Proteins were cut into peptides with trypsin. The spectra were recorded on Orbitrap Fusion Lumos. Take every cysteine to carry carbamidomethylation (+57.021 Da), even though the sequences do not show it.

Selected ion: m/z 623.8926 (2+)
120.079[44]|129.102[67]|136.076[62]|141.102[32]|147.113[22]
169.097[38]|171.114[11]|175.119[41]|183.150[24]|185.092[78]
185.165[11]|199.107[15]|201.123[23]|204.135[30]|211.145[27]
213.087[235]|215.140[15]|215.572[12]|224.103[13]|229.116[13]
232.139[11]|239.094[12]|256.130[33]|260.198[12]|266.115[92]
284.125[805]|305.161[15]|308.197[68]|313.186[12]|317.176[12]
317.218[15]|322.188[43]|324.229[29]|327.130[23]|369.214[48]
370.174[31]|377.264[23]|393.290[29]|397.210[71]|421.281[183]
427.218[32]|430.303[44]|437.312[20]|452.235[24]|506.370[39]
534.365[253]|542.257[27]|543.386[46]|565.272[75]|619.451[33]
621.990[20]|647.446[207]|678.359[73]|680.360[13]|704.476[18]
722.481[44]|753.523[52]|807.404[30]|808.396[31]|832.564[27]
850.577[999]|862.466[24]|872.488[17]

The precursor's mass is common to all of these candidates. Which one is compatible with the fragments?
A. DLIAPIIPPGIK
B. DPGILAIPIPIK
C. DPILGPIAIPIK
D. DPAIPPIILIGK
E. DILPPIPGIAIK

Select D (DPAIPPIILIGK). Matching b and y ions: 4 for A, 3 for B, 3 for C, 11 for D and 3 for E.

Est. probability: 99%
Assignments:
| m/z | ion |
|---|---|
| 850.577 | y8 |
| 284.125 | b3 |
| 534.365 | int(PPIIL) |
| 213.087 | b2 |
| 647.446 | int(PPIILI) |
| 421.281 | int(IPPI) |
| 266.115 | b3-H2O |
| 185.092 | a2 |
| 397.210 | b4 |
| 308.197 | int(IPP) |
| 129.102 | y1-H2O |
| 753.523 | y7 |
| 369.214 | a4 |
| 543.386 | y5 |
| 430.303 | y4 |
| 169.097 | int(PA) |
| 256.130 | a3 |
| 141.102 | int(PA-CO) |
| 204.135 | y2 |
| 324.229 | int(PII) |
| 211.145 | int(IP) |
| 183.150 | int(IP-CO) |
| 377.264 | y7++ |
| 147.113 | y1 |
| 437.312 | int(PIIL) |
| 317.218 | y3 |
| 171.114 | int(IG) |